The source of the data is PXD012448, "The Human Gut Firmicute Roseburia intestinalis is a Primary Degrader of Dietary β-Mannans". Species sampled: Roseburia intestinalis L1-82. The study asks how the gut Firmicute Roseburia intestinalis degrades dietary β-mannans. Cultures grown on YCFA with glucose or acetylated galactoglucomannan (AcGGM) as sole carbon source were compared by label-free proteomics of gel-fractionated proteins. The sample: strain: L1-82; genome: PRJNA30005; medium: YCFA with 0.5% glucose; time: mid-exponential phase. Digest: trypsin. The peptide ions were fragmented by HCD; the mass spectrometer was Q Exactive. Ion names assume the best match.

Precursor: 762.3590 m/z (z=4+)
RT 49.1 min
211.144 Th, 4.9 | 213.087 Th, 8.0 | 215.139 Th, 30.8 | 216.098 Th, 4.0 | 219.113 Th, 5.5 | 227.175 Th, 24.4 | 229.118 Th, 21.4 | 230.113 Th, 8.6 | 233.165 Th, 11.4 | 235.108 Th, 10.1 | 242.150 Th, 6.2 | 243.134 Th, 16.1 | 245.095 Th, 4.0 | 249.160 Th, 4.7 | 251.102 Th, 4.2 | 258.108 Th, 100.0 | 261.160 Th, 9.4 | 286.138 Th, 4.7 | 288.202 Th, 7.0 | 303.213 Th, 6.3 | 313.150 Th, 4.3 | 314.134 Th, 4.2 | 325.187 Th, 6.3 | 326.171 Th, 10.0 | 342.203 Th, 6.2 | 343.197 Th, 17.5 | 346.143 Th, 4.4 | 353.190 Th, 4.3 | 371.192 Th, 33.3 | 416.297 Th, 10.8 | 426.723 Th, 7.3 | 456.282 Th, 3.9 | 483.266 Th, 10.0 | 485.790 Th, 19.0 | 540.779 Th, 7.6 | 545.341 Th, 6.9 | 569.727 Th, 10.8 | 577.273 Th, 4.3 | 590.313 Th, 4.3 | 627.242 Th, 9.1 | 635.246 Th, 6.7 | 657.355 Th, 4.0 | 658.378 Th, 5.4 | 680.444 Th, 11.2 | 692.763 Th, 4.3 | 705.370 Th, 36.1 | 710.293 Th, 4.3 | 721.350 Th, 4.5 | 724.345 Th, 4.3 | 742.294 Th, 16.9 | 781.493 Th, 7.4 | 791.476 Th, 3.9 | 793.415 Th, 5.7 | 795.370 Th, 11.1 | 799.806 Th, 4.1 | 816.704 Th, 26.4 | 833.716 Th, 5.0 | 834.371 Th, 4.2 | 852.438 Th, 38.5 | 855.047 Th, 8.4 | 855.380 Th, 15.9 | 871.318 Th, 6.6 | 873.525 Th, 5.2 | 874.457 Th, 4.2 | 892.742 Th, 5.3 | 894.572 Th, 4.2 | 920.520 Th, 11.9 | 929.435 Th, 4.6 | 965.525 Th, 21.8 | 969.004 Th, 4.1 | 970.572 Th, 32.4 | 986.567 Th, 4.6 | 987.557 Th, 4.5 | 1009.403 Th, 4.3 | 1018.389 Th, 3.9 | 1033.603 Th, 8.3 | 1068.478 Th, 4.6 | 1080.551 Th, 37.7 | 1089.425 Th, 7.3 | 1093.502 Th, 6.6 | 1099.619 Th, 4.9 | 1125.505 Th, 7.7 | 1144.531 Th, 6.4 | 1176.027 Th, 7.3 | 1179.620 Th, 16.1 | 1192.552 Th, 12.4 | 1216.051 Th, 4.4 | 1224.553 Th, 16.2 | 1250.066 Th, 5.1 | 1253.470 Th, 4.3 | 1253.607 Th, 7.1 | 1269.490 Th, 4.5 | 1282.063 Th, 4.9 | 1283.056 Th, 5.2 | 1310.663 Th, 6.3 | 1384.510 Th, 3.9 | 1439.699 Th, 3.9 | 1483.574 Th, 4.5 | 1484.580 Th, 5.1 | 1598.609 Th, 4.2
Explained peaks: y2 +RK (303.213) | y3 +L (416.297) | y4 +E (545.341) | y5 +C(cam) (705.370) | y5^2+ (353.190) | y6 +F (852.438) | y6^2+ (426.723) | y7 +L (965.525) | y7^2+ (483.266) | y8 +D (1080.551) | y8^2+ (540.779) | y9 +V (1179.620) | y9^2+ (590.313) | y10 +M (1310.663) | y11 +E (1439.699) | y14^2+ +RM(ox)D (929.435) | y16^2+ +YD (1068.478) | y17^2+ +N (1125.505) | y18^2+ +T (1176.027) | y19^2+ +P (1224.553) | y19^3+ (816.704) | y20^2+ +D (1282.063) | y20^3+ (855.047) | y21^3+ +I (892.742) | b3 +GAE (258.108) | b4 +I (371.192) | y17-CH4SO^2+ (1093.502) | y19-CH4SO^2+ (1192.552) | y19-NH3^2+ (1216.051) | y20-CH4SO^2+ (1250.066) | a3 (230.113) | a4 (343.197) | DP internal (213.087) | EI-CO internal (215.139) | TN internal (216.098) | II internal (227.175) | ID internal (229.118) | LF-CO internal (233.165) | EI internal (243.134) | LF internal (261.160) | PTN internal (313.150) | DPT internal (314.134) | IDP internal (326.171) | IID internal (342.203) | MVD internal (346.143) | y20^3+ iso1 (855.380)
Candidate peptides: {"GAEIIDPTNYDRM(ox)DEMVDLFC(cam)ELRK": 0.95}
Modified residues: oxidation on M13 and carbamidomethylation on C21 | Precursor error: +6.1 ppm | Bond coverage: 18 of 24 | Measured neutral mass: 3045.407 Da